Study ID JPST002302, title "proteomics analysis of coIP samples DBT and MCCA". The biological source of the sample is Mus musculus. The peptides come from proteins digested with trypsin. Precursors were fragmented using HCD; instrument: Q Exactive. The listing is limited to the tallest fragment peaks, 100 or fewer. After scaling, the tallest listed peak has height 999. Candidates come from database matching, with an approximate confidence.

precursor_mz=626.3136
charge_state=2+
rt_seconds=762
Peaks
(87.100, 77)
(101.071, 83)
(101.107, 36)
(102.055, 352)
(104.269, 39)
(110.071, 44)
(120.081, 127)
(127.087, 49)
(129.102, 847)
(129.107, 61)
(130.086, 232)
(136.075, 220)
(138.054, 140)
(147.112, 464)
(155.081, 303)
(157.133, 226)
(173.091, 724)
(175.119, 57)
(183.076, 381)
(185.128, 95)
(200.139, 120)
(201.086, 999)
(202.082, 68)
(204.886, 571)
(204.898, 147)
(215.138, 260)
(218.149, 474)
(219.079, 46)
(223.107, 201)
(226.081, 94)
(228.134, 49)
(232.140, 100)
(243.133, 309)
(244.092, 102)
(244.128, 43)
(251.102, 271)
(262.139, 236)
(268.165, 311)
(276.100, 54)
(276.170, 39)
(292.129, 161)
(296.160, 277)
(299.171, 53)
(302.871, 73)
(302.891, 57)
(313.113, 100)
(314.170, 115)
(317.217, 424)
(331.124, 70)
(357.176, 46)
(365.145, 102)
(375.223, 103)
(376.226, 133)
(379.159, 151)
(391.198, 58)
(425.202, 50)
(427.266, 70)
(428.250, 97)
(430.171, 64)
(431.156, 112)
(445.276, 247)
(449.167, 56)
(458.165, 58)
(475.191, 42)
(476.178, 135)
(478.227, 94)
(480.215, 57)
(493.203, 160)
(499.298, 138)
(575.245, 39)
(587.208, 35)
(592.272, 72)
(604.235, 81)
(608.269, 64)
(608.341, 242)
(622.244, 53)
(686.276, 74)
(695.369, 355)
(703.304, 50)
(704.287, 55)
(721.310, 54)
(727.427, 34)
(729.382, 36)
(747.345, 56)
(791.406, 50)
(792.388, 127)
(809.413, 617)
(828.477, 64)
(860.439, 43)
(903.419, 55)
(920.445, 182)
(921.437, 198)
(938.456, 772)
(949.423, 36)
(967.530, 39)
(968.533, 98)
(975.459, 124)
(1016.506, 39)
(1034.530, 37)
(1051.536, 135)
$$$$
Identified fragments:
  201.086 b2
  129.102 y1-H2O
  938.456 y8
  173.091 a2
  809.413 y7
  218.149 y2
  147.112 y1
  317.217 y3
  183.076 b2-H2O
  695.369 y6
  102.055 a1
  243.133 IE internal
  296.160 b3-H2O
  251.102 SY internal
  215.138 IE-CO internal
  445.276 y4
  608.341 y5
  130.086 y1-NH3
  157.133 AI-CO internal
  136.075 imm Y
  223.107 SY-CO internal
  921.437 y8-NH3
  920.445 y8-H2O
  292.129 YQ internal
  493.203 NSYQ internal
  379.159 SYQ internal
  1051.536 y9
  792.388 y7-NH3
  200.139 y2-H2O
  314.170 b3
  244.092 EN internal
  365.145 NSY internal
  313.113 ENS-H2O internal
  428.250 y4-NH3
  185.128 AI internal
  226.081 EN-H2O internal
  478.227 SYQV internal
  101.071 imm Q
  427.266 y4-H2O
  331.124 ENS internal
  202.082 NS internal
  391.198 YQV internal
  299.171 QVA internal
  791.406 y7-H2O
  425.202 b4-H2O
  228.134 QV internal
  357.176 IEN internal
  101.107 imm K
Suggested sequence: EAIENSYQVAK
Assignment confidence: 99%
Modifications: none
Chemical formula: C54H86N14O20
Precursor mass error: -1.3 ppm
Matched intensity: 71%
Protein match: Carnitine O-palmitoyltransferase 1, muscle isoform (Cpt1b, Q924X2)
Protein positions: 528-538
Species: Mus musculus
Neutral mass: 1250.613 Da